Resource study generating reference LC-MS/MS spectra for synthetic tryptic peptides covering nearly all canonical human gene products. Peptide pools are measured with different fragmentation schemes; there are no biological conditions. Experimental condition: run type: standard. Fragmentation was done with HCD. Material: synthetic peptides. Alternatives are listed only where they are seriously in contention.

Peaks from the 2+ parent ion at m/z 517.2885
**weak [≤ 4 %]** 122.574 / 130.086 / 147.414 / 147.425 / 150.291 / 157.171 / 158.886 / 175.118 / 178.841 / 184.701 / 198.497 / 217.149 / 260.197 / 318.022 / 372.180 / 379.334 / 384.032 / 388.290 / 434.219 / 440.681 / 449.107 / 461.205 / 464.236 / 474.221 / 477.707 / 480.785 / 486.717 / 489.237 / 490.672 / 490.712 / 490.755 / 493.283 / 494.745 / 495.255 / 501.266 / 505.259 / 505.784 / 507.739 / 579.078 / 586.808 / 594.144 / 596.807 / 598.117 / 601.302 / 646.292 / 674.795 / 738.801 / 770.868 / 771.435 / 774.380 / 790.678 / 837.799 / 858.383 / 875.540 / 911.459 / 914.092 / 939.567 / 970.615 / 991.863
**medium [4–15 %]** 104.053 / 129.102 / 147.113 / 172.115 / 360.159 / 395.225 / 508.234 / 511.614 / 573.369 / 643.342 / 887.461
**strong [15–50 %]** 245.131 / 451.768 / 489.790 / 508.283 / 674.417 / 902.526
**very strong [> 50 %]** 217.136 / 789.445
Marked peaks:
- 104.053: imm. M
- 129.102: y1-H2O
- 130.086: y1-NH3
- 147.113: y1
- 217.136: a2
- 245.131: b2
- 260.197: y2
- 360.159: b3
- 388.290: y3
- 395.225: y7(2+)
- 451.768: y8(2+)
- 461.205: b4
- 508.283: p-H2O(2+)
- 573.369: y5
- 674.417: y6
- 771.435: y7-H2O
- 774.380: b7
- 789.445: y7
- 887.461: b8
- 902.526: y8
Suggested sequence: MIDTGQKIK
How sure: near certain, 99%
Mods: none | Formula: C44H80N12O14S | Precursor error: -1.3 ppm | Explained intensity: 71% | Stretches of unproven order: G5-Q6